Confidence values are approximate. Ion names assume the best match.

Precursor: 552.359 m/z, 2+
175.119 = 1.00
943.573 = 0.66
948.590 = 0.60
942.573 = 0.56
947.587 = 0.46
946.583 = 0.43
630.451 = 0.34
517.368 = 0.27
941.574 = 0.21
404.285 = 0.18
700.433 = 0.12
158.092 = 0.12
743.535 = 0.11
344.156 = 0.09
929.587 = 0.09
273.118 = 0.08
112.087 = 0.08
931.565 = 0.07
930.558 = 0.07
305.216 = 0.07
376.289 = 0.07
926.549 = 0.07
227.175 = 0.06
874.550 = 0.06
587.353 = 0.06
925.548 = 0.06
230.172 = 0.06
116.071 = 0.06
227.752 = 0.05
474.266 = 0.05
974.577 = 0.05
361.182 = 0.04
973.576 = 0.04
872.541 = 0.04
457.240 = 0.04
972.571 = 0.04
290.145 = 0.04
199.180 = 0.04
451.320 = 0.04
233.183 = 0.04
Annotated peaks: y1 175.119, b3 630.451, b2 517.368, b1 404.285, y6 700.433, y1-NH3 158.092, b4 743.535, y3-NH3 344.156, y2-NH3 273.118, R-NH3 immonium 112.087, tag ion 305.216, a1 376.289, LL internal 227.175, y5 587.353, y4 474.266, y3 361.182, y4-NH3 457.240, y2 290.145, LL-CO internal 199.180
Candidate: [+304.2071]-VLLLADR (0.99)
Modifications: a TMTpro tag on the N-terminus | Calculated monoisotopic mass: 1102.7035 Da | Explained intensity: 43% | Taxon: Homo sapiens | Neutral mass: 1102.703 Da

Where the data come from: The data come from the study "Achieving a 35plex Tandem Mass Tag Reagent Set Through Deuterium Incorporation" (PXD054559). The sample derives from Homo sapiens. Sample details: material: cells. Proteins were digested with trypsin. The experiment used HCD for fragmentation.